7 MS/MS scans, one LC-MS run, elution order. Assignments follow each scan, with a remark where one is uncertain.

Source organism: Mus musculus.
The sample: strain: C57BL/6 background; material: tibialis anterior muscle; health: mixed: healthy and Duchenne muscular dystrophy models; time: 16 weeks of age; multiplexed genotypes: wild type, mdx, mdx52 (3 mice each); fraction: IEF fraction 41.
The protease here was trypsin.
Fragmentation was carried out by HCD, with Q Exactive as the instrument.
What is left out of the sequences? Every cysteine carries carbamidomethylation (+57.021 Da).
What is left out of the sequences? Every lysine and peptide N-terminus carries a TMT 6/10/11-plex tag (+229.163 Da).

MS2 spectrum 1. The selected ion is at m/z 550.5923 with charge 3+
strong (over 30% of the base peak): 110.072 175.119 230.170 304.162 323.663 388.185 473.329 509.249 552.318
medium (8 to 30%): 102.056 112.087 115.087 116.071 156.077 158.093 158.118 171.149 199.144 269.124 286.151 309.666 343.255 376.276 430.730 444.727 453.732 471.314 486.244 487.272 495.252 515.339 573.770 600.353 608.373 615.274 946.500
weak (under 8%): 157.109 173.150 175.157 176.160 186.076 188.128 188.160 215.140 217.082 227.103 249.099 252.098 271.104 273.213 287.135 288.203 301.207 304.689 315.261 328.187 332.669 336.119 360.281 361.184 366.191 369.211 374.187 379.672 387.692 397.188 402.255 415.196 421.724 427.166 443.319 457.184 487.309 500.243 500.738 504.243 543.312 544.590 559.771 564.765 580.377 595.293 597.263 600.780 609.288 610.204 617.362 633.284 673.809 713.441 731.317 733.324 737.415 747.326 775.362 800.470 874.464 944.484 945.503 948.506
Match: IQHELEEAEER and a calcium ion in place of two protons (+37.947 Da), position not fixed by the fragments [about even, 45%]; else LQHELEEAEER and a calcium ion in place of two protons (+37.947 Da), position not fixed by the fragments [about even, 45%]
Annotated peaks (first sequence):
mz,ion
175.119,y(1) +R
304.162,y(2) +E
504.243,y(4) +AE
633.284,y(5) +E
343.255,b(1) +I
471.314,b(2) +Q
608.373,b(3) +H
304.689,b(3)^2
775.362,b(4) +E(ca)
388.185,b(4)^2
444.727,b(5)^2 +L
509.249,b(6)^2 +E
573.770,b(7)^2 +E
609.288,b(8)^2 +A
673.809,b(9)^2 +E
157.109,y(1)-H2O
158.093,y(1)-NH3
286.151,y(2)-H2O
287.135,y(2)-NH3
415.196,y(3)-H2O
615.274,y(5)-H2O
379.672,b(4)-NH3^2
500.243,b(6)-H2O^2
500.738,b(6)-NH3^2
564.765,b(7)-H2O^2
600.780,b(8)-NH3^2
315.261,a(1)
443.319,a(2)
580.377,a(3)
544.590,precursor-H2O^3
102.056,imm(E)
110.072,imm(H)
112.087,imm(R-NH3)
230.170,tag ion

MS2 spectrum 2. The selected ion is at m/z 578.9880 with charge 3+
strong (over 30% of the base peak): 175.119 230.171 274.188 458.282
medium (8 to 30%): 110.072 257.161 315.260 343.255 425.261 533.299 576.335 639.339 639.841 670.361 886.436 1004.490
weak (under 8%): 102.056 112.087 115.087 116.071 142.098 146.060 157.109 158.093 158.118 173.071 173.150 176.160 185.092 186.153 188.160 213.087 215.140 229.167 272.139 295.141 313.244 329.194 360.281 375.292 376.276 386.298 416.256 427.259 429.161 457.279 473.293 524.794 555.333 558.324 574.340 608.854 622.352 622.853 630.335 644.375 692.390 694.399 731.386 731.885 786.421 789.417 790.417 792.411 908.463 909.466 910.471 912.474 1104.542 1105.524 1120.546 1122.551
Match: LDPDTDKW(diox)VR [highly likely, 90%]
Theoretical neutral mass: 1733.9354 Da | Mass error: +3.9 ppm | Matched intensity: 80% | Bond coverage: 8 of 9
Annotated peaks:
mz,ion
175.119,y(1) +R
274.188,y(2) +V
425.261,y(4)^2 +KW(diox)
533.299,y(6)^2 +TD
639.339,y(8)^2 +PD
343.255,b(1) +L
458.282,b(2) +D
555.333,b(3) +P
670.361,b(4) +D
886.436,b(6) +TD
622.352,b(7)^2 +K
731.386,b(8)^2 +W(diox)
157.109,y(1)-H2O
158.093,y(1)-NH3
257.161,y(2)-NH3
630.335,y(8)-H2O^2
315.260,a(1)
185.092,int(DP-CO)
213.087,int(DP)
429.161,int(DPDT)
473.293,int(DK)
574.340,int(TDK)
576.335,int(KW(diox))
786.421,int(PDTDK)
792.411,int(TDKW(diox))
1004.490,int(PDTDKW(diox))
112.087,imm(R-NH3)
230.171,tag ion
622.853,b(7)^2 13C
639.841,y(8)^2 13C

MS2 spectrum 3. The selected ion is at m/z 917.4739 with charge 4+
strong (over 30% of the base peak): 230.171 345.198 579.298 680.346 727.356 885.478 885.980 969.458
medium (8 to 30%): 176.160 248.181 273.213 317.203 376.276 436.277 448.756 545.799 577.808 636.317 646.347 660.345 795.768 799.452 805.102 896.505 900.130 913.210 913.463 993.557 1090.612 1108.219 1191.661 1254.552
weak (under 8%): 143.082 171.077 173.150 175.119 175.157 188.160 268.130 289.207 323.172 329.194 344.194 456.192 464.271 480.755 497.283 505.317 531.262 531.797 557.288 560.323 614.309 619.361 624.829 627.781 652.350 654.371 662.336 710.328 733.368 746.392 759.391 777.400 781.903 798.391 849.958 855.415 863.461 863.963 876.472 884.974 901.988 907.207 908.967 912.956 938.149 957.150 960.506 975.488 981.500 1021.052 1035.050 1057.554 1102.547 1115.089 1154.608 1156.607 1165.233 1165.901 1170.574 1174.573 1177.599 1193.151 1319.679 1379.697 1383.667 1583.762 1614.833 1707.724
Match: NGEKGETGAP(ox)GLKGENGLP(ox)GDNGAP(ox)GPMGPR [less likely, 30%]
Annotated peaks:
mz,ion
175.119,y(1) +R
329.194,y(3) +GP
557.288,y(5) +PM
614.309,y(6) +G
727.356,y(7) +P(ox)
798.391,y(8) +A
855.415,y(9) +G
969.458,y(10) +N
1254.552,y(13) +P(ox)GD
627.781,y(13)^2
710.328,y(7)-NH3
1174.573,y(22)-NH3^2
464.271,b(5)-NH3^2
913.210,precursor-NH3^4
230.171,tag ion
913.463,precursor-NH3^4 13C

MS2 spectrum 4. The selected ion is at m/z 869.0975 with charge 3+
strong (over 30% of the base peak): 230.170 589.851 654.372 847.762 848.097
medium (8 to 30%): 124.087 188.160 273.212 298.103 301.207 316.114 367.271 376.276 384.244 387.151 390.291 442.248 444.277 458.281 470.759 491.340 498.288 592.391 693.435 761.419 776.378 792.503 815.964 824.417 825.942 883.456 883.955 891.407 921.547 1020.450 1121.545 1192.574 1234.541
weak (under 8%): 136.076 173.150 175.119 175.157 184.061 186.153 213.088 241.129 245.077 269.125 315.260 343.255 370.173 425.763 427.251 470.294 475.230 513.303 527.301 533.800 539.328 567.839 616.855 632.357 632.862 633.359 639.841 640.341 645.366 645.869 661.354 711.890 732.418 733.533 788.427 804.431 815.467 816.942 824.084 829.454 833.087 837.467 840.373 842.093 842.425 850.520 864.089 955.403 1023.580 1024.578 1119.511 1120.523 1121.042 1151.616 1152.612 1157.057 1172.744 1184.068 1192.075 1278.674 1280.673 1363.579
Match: no confident match

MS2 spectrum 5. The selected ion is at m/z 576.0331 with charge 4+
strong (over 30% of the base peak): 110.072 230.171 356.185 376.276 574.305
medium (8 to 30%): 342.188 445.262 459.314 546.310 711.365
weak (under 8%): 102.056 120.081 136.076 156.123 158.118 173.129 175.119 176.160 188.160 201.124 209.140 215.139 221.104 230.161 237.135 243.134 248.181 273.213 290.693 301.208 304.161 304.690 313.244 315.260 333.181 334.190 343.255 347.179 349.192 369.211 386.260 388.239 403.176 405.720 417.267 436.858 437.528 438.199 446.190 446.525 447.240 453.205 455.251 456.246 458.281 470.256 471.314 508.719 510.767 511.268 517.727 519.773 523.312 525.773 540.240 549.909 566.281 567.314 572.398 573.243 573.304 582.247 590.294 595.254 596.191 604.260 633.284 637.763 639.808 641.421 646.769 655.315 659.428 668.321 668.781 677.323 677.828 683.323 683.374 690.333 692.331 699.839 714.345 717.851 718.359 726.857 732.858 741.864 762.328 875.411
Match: ASGEHVTEEEIESLM(ox)K and a potassium ion in place of a proton (+37.956 Da), position not fixed by the fragments [highly likely, 90%]
Annotated peaks:
mz,ion
376.276,y(1) +K
523.312,y(2) +M(ox)
301.208,b(1) +A
388.239,b(2) +S
445.262,b(3) +G
574.305,b(4) +E
711.365,b(5) +H
356.185,b(5)^2
405.720,b(6)^2 +V
456.246,b(7)^2 +T
604.260,b(9)^2 +E(k)E
668.781,b(10)^2 +E
459.314,y(2)-CH4SO
572.398,y(3)-CH4SO
659.428,y(4)-CH4SO
347.179,b(5)-H2O^2
447.240,b(7)-H2O^2
595.254,b(9)-H2O^2
273.213,a(1)
417.267,a(3)
546.310,a(4)
173.129,int(VT-CO)
201.124,int(VT)
209.140,int(HV-CO)
215.139,int(EI-CO)
237.135,int(HV)
243.134,int(EI)
102.056,imm(E)
110.072,imm(H)
230.171,tag ion

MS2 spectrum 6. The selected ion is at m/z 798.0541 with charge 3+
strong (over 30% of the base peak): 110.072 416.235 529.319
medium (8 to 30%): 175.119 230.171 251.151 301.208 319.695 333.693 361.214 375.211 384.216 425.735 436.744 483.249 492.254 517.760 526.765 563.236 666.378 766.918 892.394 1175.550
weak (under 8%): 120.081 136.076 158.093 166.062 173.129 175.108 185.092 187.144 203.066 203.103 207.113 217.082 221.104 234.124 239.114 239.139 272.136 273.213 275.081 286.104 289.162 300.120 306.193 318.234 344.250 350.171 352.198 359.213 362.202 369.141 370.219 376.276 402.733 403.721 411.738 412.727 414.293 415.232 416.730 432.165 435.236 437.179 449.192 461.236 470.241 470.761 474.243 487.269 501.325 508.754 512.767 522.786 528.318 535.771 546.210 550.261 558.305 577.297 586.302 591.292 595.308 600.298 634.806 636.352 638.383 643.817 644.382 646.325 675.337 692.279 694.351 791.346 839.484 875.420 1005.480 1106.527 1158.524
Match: ADIHTTDSFS(-h2o)TLTVENCNR [less likely, 35%]; else ADIHTT(-h2o)DSFSTLTVENCNR [less likely, 25%]; else ADIHT(-h2o)TDSFSTLTVENCNR [less likely, 15%]; else ADIHTTD(-h2o)SFSTLTVENCNR [less likely, 10%]
Annotated peaks (first sequence):
mz,ion
175.119,y(1) +R
289.162,y(2) +N
449.192,y(3) +C
563.236,y(4) +N
692.279,y(5) +E
791.346,y(6) +V
892.394,y(7) +T
1005.480,y(8) +L
1106.527,y(9) +T
1175.550,y(10) +S(-h2o)
301.208,b(1) +A
416.235,b(2) +D
529.319,b(3) +I
666.378,b(4) +H
333.693,b(4)^2
384.216,b(5)^2 +T
492.254,b(7)^2 +TD
535.771,b(8)^2 +S
643.817,b(10)^2 +FS(-h2o)
158.093,y(1)-NH3
272.136,y(2)-NH3
432.165,y(3)-NH3
546.210,y(4)-NH3
1158.524,y(10)-NH3
375.211,b(5)-H2O^2
425.735,b(6)-H2O^2
483.249,b(7)-H2O^2
526.765,b(8)-H2O^2
600.298,b(9)-H2O^2
634.806,b(10)-H2O^2
273.213,a(1)
501.325,a(3)
638.383,a(4)
175.108,int(TT-CO)
185.092,int(TT-H2O)
203.066,int(DS)
203.103,int(TT)
217.082,int(TD)
221.104,int(HT-H2O)
239.114,int(HT)
251.151,int(IH)
275.081,int(NC)
352.198,int(IHT)
110.072,imm(H)
120.081,imm(F)
230.171,tag ion

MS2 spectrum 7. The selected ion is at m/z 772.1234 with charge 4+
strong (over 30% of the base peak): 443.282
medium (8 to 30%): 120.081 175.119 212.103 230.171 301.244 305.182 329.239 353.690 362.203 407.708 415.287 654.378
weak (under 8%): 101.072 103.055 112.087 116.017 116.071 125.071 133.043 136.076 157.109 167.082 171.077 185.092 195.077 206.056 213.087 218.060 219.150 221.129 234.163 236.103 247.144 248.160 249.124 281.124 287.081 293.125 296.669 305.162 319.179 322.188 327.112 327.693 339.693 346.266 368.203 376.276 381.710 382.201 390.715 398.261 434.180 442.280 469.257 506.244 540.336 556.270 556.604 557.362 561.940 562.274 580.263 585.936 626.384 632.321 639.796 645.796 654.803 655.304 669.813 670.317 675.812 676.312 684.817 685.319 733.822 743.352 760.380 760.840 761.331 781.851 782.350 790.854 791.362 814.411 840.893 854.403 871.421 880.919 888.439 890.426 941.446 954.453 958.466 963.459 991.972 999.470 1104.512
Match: VNPNCGSTTFVVPDLISEQQYFFR, carrying a potassium ion in place of a proton (+37.956 Da) at an undetermined site [highly likely, 90%]
Annotated peaks:
mz,ion
175.119,y(1) +R
322.188,y(2) +F
469.257,y(3) +F
632.321,y(4) +Y
760.380,y(5) +Q
888.439,y(6) +Q
1104.512,y(8) +SE
963.459,y(15)^2
329.239,b(1) +V
443.282,b(2) +N
540.336,b(3) +P
654.378,b(4) +N
814.411,b(5) +C
958.466,b(7) +GS
157.109,y(1)-H2O
305.162,y(2)-NH3
743.352,y(5)-NH3
999.470,y(7)-H2O
733.822,y(11)-NH3^2
781.851,y(12)-H2O^2
782.350,y(12)-NH3^2
880.919,y(14)-H2O^2
954.453,y(15)-H2O^2
854.403,b(6)-NH3
301.244,a(1)
415.287,a(2)
626.384,a(4)
212.103,int(NP)
218.060,int(CG)
219.150,int(FV-CO)
221.129,int(TF-CO)
247.144,int(FV)
249.124,int(TF)
101.072,imm(Q)
112.087,imm(R-NH3)
120.081,imm(F)
133.043,imm(C(cam))
136.076,imm(Y)
230.171,tag ion